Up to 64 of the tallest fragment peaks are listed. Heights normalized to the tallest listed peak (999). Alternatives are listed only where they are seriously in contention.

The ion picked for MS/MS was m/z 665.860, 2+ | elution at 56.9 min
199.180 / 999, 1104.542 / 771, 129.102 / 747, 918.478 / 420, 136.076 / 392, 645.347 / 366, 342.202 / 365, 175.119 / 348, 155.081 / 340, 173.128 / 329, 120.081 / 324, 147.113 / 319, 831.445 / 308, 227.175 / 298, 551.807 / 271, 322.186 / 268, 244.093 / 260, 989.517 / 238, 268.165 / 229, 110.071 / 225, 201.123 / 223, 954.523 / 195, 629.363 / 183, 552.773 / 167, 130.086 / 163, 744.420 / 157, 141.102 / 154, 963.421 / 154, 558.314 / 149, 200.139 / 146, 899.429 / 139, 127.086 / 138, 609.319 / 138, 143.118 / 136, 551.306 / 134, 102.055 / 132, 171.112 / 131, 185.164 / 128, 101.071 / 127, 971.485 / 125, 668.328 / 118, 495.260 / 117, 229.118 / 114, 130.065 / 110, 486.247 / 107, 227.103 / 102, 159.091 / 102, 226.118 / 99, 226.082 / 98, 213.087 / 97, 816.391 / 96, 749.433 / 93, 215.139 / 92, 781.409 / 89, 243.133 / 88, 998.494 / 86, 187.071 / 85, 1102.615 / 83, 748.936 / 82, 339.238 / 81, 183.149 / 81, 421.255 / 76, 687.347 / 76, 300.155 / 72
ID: LLDASSVSHVFR
How sure: very strong
Molecular formula: C59H95N17O18
Monoisotopic mass: 1329.7041 Da
Protein: Proteasome subunit alpha type (100118195, A0A7M7G8I1)
Location: 60-71
Taxon: Nasonia vitripennis
Observed mass: 1329.705 Da
Order taken from the database: none
Fragment matches:
110.071 imm H
120.081 imm F
175.119 y1
187.071 internal DA
199.180 a2
201.123 internal LD-CO
227.175 b2
229.118 internal LD
300.155 internal LDA
322.186 y2
342.202 b3
421.255 y3
495.260 y9²⁺
552.773 y10²⁺
558.314 y4
609.319 y11²⁺
645.347 y5
744.420 y6
831.445 y7
918.478 y8
989.517 y9
1104.542 y10

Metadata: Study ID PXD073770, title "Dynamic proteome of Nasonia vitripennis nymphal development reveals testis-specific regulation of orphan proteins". Taxon: Nasonia vitripennis. Proteins were cut into peptides with trypsin. Analysis was carried out on Q Exactive HF.